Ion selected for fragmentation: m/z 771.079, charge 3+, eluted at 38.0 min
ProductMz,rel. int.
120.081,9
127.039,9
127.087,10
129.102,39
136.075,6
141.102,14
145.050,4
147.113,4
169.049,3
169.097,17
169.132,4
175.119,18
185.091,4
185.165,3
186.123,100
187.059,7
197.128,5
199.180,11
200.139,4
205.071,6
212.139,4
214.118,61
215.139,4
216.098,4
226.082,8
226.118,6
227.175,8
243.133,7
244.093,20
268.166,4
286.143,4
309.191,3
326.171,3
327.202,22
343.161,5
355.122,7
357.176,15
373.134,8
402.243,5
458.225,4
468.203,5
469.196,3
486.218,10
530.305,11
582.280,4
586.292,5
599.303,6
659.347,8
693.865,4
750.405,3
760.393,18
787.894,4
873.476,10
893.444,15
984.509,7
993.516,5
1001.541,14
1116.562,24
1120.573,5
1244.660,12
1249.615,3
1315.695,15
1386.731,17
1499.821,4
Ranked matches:
#1 NVILENEIAAKDQLTEQVQR (very strong)
Mods: none
Molecular formula: C98H167N29O35
Calculated mass: 2310.2179 Da
Matched intensity: 68%
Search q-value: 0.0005
Measured neutral mass: 2310.215 Da
Residues the ladder does not order: N1-V2, L4-E7, V18-Q19
Matched peaks:
y1 175.119
y3 402.243
y4 530.305
y5 659.347
y6 760.393
y7 873.476
y8 1001.541
y9 1116.562
y10 1244.660
y11 1315.695
y12 1386.731
y12^2 693.865
y13 1499.821
y13^2 750.405
b2 214.118
b3 327.202
y8-NH3 984.509
b3-H2O 309.191
a2 186.123
LT-H2O internal 197.128
IL-CO internal 199.180
AK internal 200.139
LT internal 215.139
EN-CO internal 216.098
EN-H2O internal 226.082
IL internal 227.175
LE internal 243.133
EN internal 244.093
ENE-H2O internal 355.122
LEN internal 357.176
ENE internal 373.134
DQLT internal 458.225
LENE internal 486.218

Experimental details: The digesting enzyme was trypsin. Spectra from Q Exactive, fragmentation method HCD.